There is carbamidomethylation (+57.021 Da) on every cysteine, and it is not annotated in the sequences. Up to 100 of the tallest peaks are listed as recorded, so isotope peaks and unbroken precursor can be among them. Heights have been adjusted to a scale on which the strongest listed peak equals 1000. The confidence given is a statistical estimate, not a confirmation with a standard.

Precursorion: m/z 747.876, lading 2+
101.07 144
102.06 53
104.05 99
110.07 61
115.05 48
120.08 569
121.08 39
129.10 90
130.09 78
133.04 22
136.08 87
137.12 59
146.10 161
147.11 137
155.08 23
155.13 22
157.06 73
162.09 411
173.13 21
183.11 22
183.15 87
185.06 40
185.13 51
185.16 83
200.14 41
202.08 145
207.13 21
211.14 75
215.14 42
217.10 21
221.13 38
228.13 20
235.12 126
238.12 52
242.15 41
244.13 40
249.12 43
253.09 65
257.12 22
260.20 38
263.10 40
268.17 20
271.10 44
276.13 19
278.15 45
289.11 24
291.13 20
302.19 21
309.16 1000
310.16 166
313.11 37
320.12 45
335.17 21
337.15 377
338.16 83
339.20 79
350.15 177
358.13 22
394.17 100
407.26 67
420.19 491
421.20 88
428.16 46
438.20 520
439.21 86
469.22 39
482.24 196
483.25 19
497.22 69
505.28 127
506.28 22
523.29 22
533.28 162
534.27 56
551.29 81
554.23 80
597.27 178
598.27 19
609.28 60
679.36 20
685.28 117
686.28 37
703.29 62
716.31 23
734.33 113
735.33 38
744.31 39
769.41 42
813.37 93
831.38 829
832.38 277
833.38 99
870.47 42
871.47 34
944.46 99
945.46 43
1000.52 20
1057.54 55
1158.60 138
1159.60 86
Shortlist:
#1 [Delta:H(2)C(2)]-FYTLIPHDFGMK: high
Matched intensity: 73% | Backbone bonds with an ion: 10 of 11 | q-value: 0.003 | Protein: Poly [ADP-ribose] polymerase 1 (PARP1, P09874) | Protein's organism: Homo sapiens | Order not fixed by the main ion series: F1-Y2
Assignments: 104.05 -> imm M, 110.07 -> imm H, 120.08 -> imm F, 121.08 -> imm F 13C, 129.10 -> y1-H2O, 130.09 -> y1-NH3, 136.08 -> imm Y, 146.10 -> a1, 147.11 -> y1, 183.15 -> int(IP-CO), 211.14 -> int(IP), 215.14 -> int(TL), 253.09 -> int(HD), 263.10 -> int(DF), 278.15 -> y2, 309.16 -> a2, 310.16 -> a2 13C, 320.12 -> int(DFG), 335.17 -> y3, 337.15 -> b2, 338.16 -> b2 13C, 350.15 -> int(PHD), 420.19 -> b3-H2O, 421.20 -> b3-H2O 13C, 438.20 -> b3, 439.21 -> b3 13C, 482.24 -> y4, 483.25 -> y4 13C, 497.22 -> int(PHDF), 523.29 -> a4, 533.28 -> b4-H2O, 534.27 -> b4-H2O 13C, 551.29 -> b4, 597.27 -> y5, 598.27 -> y5 13C, 685.28 -> int(PHDFGM), 686.28 -> int(PHDFGM) 13C, 716.31 -> y6-H2O, 734.33 -> y6, 735.33 -> y6 13C, 813.37 -> y7-H2O, 831.38 -> y7, 832.38 -> y7 13C, 833.38 -> y7 13C2, 944.46 -> y8, 945.46 -> y8 13C, 1057.54 -> y9, 1158.60 -> y10, 1159.60 -> y10 13C

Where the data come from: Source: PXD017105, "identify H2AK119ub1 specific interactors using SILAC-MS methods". Organism(s): Homo sapiens. Conditions of this sample: strain: HEK293T; material: nuclear extract pull-down; extract: mononucleosome pull-down, in-gel digest; bait: H2AK119ub1 mononucleosome and unmodified H2A mononucleosome mixed. Peptides were generated by digestion with trypsin. MS instrument: Q Exactive | fragmentation: HCD.